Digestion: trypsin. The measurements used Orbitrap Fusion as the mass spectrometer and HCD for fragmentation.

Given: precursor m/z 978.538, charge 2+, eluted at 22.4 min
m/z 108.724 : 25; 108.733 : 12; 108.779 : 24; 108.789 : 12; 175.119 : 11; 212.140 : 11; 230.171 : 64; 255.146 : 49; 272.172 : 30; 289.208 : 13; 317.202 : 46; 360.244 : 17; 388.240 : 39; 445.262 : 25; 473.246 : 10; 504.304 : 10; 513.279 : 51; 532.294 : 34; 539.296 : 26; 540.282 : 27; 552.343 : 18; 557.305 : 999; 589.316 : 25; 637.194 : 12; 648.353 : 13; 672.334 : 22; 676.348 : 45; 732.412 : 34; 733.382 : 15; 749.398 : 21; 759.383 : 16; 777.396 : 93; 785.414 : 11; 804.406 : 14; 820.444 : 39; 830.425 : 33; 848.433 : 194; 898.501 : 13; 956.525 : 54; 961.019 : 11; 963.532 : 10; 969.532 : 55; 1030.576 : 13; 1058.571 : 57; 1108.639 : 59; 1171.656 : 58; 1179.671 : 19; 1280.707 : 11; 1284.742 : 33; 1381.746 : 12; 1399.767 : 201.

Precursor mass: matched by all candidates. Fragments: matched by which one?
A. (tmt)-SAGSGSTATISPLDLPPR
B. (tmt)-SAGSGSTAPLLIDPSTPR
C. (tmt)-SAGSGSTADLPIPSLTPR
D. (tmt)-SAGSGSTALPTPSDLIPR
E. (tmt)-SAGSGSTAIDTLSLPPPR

Chosen: B ((tmt)-SAGSGSTAPLLIDPSTPR). Matching b and y ions: 15 for A, 21 for B, 14 for C, 16 for D and 14 for E.

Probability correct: 0.99
Peak labels: y1 = 175.119; y2 = 272.172; y5 = 557.305; y6 = 672.334; y7 = 785.414; y8 = 898.501; y10 = 1108.639; y11 = 1179.671; y17(2+) = 820.444; b1 = 317.202; b2 = 388.240; b3 = 445.262; b4 = 532.294; b5 = 589.316; b6 = 676.348; b7 = 777.396; b8 = 848.433; b10 = 1058.571; b11 = 1171.656; b12 = 1284.742; b13 = 1399.767; y2-NH3 = 255.146; y5-H2O = 539.296; y5-NH3 = 540.282; b7-H2O = 759.383; b8-H2O = 830.425; b13-H2O = 1381.746; a1 = 289.208; a2 = 360.244; a6 = 648.353; a7 = 749.398; a10 = 1030.576; precursor-H2O(2+) = 969.532; int PLLID = 552.343; tag ion = 230.171